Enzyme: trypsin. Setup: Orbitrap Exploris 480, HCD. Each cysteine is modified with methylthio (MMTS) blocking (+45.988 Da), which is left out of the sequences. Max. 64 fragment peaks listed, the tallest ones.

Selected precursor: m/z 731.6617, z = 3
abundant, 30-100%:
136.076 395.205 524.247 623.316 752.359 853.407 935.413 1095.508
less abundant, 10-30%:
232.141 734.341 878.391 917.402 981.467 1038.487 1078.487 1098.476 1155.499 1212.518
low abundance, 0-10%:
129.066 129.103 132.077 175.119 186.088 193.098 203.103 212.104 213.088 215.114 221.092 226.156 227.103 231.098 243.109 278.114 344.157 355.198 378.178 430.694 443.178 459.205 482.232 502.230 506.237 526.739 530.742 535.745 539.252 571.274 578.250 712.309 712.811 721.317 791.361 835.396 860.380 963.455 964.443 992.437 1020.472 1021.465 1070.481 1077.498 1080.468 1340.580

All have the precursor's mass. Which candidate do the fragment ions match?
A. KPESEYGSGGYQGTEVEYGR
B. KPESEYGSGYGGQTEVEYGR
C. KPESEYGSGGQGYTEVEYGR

Option B.

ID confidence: confident, 99%
Fragment matches: [(136.076, "Imm-Y"), (175.119, "y1"), (186.088, "internal GQ"), (193.098, "internal YG-CO"), (203.103, "internal TE-CO"), (213.088, "internal TE-H2O"), (215.114, "y2-NH3"), (221.092, "internal YG"), (226.156, "b2"), (227.103, "internal PE"), (231.098, "internal TE"), (232.141, "y2"), (243.109, "internal GGQ"), (278.114, "internal GYG"), (344.157, "internal GGQT"), (355.198, "b3"), (378.178, "y3-NH3"), (395.205, "y3"), (430.694, "b8-H2O++"), (443.178, "internal PESE"), (459.205, "b9-H2O++"), (482.232, "y8-H2O++"), (506.237, "y4-H2O"), (524.247, "y4"), (539.252, "y10-H2O++"), (571.274, "b5"), (578.250, "b11++"), (623.316, "y5"), (712.309, "b14-H2O++"), (712.811, "b14-NH3++"), (721.317, "b14++"), (734.341, "b6"), (752.359, "y6"), (791.361, "b7"), (835.396, "y7-H2O"), (853.407, "y7"), (860.380, "b8-H2O"), (878.391, "b8"), (917.402, "b9-H2O"), (935.413, "b9"), (963.455, "y8-H2O"), (964.443, "y8-NH3"), (981.467, "y8"), (1020.472, "y9-H2O"), (1021.465, "y9-NH3"), (1038.487, "y9"), (1070.481, "a10"), (1077.498, "y10-H2O"), (1078.487, "y10-NH3"), (1080.468, "b10-H2O"), (1095.508, "y10"), (1098.476, "b10"), (1155.499, "b11"), (1212.518, "b12"), (1340.580, "b13")]